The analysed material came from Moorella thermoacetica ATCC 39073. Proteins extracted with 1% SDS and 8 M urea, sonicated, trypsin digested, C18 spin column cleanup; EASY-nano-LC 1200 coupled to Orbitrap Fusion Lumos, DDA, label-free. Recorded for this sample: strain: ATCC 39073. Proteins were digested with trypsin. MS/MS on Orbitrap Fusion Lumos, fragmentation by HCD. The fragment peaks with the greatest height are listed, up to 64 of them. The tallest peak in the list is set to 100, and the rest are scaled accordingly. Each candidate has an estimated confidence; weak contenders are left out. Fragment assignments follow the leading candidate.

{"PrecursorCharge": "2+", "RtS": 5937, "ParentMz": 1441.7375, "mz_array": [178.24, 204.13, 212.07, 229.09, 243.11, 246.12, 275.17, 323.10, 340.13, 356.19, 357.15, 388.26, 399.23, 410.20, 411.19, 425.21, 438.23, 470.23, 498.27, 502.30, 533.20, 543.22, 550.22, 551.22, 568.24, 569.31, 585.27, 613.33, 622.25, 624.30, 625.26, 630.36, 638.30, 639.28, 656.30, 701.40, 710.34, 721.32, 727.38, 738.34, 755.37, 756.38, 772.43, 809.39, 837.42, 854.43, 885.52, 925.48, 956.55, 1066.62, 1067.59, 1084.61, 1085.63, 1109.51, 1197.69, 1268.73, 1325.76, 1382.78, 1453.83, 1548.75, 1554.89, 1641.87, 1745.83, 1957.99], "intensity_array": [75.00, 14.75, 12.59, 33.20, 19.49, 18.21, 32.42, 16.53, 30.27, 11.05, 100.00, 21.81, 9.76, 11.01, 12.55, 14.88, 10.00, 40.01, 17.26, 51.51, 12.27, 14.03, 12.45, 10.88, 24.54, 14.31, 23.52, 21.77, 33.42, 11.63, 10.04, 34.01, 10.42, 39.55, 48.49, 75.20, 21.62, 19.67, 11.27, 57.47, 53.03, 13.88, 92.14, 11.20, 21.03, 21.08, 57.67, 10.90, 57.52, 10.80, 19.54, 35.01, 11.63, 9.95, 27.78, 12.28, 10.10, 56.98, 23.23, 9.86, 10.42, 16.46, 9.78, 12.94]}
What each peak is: y2+ at 204.13, y3+ at 275.17, y4+ at 388.26, y5+ at 502.30, y6+ at 630.36, y7+ at 701.40, y8+ at 772.43, y9+ at 885.52, y10+ at 956.55, y11+ at 1084.61, y12+ at 1197.69, y13+ at 1268.73, y14+ at 1325.76, y15+ at 1382.78, y16+ at 1453.83, y18+ at 1641.87, y21+ at 1957.99, b2+ at 229.09, b3+ at 357.15, b4+ at 470.23, b5+ at 585.27, b6+ at 656.30, b7+ at 755.37, b8+ at 854.43, b9+ at 925.48, y6-NH3+ at 613.33, y11-NH3+ at 1067.59, b2-NH3+ at 212.07, b3-NH3+ at 340.13, b5-NH3+ at 568.24, b6-NH3+ at 639.28, b7-NH3+ at 738.34, b8-NH3+ at 837.42, b11-NH3+ at 1109.51, a7+ at 727.38, int(NQ) at 243.11, int(NQI) at 356.19
Candidates, best first:
#1 NNQIDAVVASNDSTAGGAIQALAAQNLAGK (near certain)
Modifications: none
Chemical formula: C119H200N38O45
Monoisotopic mass: 2881.4530 Da
Mass error: +2.6 ppm
Matched intensity: 74%
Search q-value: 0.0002
Source protein: D-xylose-binding periplasmic protein (Moth_2022, Q2RGX1)
Protein positions: 232-261
Precursor neutral mass: 2881.460 Da
Termini: one end was not made by the enzyme